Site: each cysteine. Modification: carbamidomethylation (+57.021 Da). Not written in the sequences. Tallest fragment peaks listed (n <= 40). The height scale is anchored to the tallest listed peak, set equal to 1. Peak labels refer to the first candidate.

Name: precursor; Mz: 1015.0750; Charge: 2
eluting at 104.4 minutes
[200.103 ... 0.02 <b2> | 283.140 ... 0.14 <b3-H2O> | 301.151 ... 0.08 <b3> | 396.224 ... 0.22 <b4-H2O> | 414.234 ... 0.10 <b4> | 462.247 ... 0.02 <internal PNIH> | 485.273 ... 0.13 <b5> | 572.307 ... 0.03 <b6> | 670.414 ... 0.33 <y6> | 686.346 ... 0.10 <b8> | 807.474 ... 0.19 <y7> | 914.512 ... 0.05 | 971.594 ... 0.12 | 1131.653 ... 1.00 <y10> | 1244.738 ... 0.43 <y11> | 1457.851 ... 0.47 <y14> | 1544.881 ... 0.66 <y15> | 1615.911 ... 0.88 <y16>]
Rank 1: (+43.01)-GVTIASGGVLPNIHPELLAK
ID confidence: moderate

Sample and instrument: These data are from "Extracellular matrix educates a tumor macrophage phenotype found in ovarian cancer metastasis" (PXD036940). Source organism: Homo sapiens. Recorded for this sample: clinical group: ovarian cancer metastasis; extract: ECM enrichment, urea solubilization, trypsin digest. The digest was prepared with trypsin. The data come from Q Exactive.